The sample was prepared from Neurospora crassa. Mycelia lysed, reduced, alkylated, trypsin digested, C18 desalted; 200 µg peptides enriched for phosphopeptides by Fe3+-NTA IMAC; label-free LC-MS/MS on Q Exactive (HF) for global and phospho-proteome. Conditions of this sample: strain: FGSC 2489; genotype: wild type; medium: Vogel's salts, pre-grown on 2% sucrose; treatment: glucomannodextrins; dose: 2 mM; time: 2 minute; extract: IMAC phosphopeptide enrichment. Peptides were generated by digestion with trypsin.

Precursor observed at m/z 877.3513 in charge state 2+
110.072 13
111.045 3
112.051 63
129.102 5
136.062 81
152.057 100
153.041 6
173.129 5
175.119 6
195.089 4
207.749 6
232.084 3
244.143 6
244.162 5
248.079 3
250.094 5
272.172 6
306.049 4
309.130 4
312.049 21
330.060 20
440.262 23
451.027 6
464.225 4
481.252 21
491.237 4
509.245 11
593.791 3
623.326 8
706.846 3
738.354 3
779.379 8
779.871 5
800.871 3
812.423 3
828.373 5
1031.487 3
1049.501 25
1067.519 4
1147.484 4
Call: S[+79.9663]INGHPVDDNSPVS[+79.9663]R
Conf.: 45%
Other possibilities: SINGHPVDDNS[+79.9663]PVS[+79.9663]R (prob. 45%)
Protein: GATA type zinc finger protein asd-4 (asd-4, Q9HEV5); Position in protein: 118-132; Species: Neurospora crassa
Peak identities (first sequence): 175.119: y1, 244.143: y2-H3PO4, 440.262: y4-H3PO4, 1067.519: y10-H3PO4, 1147.484: y10-H2O, 491.237: b5-H3PO4, 828.373: p-H3PO4^2, 110.072: immonium H